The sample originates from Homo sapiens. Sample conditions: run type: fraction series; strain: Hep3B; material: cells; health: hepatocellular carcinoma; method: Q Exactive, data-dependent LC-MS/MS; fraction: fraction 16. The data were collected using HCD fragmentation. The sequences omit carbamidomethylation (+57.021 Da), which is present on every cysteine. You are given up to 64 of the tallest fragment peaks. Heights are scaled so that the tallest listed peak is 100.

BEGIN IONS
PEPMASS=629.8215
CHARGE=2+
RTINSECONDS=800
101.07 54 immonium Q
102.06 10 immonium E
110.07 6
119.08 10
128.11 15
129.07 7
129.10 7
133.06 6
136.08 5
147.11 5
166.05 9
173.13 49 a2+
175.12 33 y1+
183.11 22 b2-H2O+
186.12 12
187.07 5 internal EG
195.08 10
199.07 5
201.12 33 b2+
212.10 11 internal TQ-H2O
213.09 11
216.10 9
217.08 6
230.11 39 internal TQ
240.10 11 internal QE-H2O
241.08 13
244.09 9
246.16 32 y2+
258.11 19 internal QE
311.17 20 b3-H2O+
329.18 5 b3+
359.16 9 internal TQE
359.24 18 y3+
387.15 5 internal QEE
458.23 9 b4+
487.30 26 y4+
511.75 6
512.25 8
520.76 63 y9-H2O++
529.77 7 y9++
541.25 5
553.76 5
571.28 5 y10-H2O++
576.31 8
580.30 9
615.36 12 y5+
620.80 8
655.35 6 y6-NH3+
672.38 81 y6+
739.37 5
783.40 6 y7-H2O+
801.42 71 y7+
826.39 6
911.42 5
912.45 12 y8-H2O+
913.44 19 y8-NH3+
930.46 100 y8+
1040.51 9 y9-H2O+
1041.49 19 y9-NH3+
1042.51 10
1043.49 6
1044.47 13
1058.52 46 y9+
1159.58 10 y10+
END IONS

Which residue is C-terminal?
Arginine [R].

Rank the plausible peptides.
VTQEEGQQLAR [0.99]

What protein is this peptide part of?
Ras-related protein R-Ras2 (RRAS2, P62070), residues 137 to 147.

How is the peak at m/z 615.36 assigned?
The identity of the m/z 615.36 peak is y5+: the last 5 residues (QQLAR), charge 1+.